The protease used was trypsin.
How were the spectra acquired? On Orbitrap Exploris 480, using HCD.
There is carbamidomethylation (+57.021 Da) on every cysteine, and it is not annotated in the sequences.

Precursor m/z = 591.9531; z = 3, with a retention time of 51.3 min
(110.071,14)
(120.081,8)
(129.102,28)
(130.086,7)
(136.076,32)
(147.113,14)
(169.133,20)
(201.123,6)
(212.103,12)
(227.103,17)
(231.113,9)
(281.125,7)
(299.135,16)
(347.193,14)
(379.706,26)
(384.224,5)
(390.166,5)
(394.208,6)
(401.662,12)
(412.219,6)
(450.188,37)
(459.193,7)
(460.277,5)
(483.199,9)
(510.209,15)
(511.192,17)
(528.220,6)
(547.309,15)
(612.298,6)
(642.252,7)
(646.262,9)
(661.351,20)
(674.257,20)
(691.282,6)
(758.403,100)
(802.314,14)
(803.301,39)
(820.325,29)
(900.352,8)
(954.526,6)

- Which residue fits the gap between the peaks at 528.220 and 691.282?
  Gap 163.062: tyrosine (Y), residue mass 163.063.

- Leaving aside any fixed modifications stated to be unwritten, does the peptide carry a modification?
  None.

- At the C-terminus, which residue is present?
  K, lysine.

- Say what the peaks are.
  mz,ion
147.113,y1 +K
347.193,y3 +AE
460.277,y4 +I
547.309,y5 +S
661.351,y6 +N
758.403,y7 +P
379.706,y7++
954.526,y9 +PV
528.220,b4
691.282,b5 +Y
820.325,b6 +E
459.193,b7++ +P
129.102,y1-H2O
130.086,y1-NH3
510.209,b4-H2O
511.192,b4-NH3
674.257,b5-NH3
802.314,b6-H2O
803.301,b6-NH3
401.662,b6-H2O++
900.352,b7-NH3
450.188,b7-H2O++
201.123,internal-SI
212.103,internal-PN
227.103,internal-EP
281.125,internal-PNS-H2O
299.135,internal-PNS
390.166,internal-YEP
412.219,internal-PNSI
612.298,internal-PNSIAE
110.071,imm(H)
120.081,imm(F)
136.076,imm(Y)

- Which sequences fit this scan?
  QFDHYEPVPNSIAEK (confident)

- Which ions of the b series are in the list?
  b4, b5, b6 and b7.